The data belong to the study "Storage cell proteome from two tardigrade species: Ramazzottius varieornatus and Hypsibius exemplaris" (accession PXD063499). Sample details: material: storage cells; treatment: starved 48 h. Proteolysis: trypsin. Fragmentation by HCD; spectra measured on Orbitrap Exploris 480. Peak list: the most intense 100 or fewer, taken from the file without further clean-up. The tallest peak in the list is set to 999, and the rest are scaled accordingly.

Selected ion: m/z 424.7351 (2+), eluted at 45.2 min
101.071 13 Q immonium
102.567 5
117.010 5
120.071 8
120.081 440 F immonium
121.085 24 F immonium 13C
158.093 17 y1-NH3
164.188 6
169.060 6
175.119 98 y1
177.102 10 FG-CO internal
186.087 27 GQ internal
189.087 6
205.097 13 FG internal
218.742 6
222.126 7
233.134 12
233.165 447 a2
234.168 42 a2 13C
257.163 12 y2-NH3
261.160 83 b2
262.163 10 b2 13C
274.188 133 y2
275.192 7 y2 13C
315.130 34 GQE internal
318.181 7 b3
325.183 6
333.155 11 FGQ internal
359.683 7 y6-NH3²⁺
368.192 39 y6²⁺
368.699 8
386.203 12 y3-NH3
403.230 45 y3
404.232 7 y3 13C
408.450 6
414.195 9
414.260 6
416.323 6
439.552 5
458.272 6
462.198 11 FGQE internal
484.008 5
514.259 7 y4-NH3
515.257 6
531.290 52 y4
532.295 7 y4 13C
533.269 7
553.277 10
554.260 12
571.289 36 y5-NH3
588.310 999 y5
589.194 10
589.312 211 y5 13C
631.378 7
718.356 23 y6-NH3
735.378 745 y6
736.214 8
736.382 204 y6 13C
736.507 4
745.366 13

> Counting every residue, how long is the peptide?
The peptide has 7 residues.

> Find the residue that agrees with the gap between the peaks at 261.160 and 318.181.
Between the peaks lies a gap of 57.021, matching glycine (G), for which the residue mass is 57.021.

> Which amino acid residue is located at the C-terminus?
R (arginine).

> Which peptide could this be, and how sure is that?
* IFGQEVR [firm]